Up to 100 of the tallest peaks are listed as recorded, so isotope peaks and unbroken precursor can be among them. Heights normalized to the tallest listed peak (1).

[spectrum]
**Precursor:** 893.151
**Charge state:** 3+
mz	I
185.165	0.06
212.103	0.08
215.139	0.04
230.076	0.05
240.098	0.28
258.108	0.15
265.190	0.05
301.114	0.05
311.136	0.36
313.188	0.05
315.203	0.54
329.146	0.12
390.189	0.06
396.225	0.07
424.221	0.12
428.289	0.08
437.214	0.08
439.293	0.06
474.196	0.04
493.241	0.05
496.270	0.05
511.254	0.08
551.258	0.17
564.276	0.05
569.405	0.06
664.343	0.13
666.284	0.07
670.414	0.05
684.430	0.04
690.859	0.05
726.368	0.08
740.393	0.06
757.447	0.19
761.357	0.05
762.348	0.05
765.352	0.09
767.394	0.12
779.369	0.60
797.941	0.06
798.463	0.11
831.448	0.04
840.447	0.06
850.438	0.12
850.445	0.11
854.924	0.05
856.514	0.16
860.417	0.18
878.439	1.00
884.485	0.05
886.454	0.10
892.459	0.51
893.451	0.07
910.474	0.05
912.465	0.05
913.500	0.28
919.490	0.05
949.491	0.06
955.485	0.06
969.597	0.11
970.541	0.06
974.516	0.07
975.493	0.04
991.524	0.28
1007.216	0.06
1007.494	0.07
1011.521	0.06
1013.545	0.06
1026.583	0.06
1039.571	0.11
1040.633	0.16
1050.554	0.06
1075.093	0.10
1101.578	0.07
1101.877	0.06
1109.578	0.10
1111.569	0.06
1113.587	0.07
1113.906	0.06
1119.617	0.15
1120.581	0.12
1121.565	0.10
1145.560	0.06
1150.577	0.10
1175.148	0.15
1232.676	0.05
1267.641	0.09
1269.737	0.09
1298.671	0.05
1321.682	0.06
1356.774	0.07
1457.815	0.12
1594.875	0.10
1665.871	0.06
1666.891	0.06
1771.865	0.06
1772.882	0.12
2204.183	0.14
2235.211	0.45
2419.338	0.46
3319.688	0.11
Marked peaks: 315.203 is y3, 428.289 is y4, 670.414 is y6, 757.447 is y7, 856.514 is y8, 969.597 is y9, 1040.633 is y10, 1269.737 is y12, 1356.774 is y13, 1457.815 is y14, 1594.875 is y15, 797.941 is y15(2+), 1039.571 is y19(2+), 1075.093 is y20(2+), 1175.148 is y22(2+), 258.108 is b2, 329.146 is b3, 1321.682 is b12, 854.924 is b16(2+), 974.516 is y18-17(2+), 240.098 is b2-18, 311.136 is b3-18, 424.221 is b4-18, 511.254 is b5-18, 313.188 is QAL internal
Leading candidate: EQALSALQLEHTSTQALVSELLPAK
P(correct): 99%
Modified residues: none
Elemental formula: C117H197N31O40
Calculated monoisotopic mass: 2676.4334 Da
Bond coverage: 15 of 24
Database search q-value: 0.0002

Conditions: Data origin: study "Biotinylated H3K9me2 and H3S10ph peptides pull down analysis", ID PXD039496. Source organism: Mus musculus. Mouse spermatogonial stem cells were differentiated in vitro for 48 h by co-culture with testicular somatic cells, and lysates were used for pull-down with biotinylated histone H3 peptides. Unmodified H3, H3K9me2 and H3S10ph peptide baits (three replicates each) were compared to identify modification-specific binding proteins. Experimental condition: strain: EGFP-SSC cell line; material: spermatogonial stem cell lysate; treatment: H3S10ph peptide bait; time: 48 h differentiation co-culture; extract: biotin-streptavidin peptide pull-down, on-bead digest. enzyme=trypsin. The mass spectrometer used for acquisition was Orbitrap Fusion Lumos. Charge deconvolution was applied to those fragments whose charge was readable.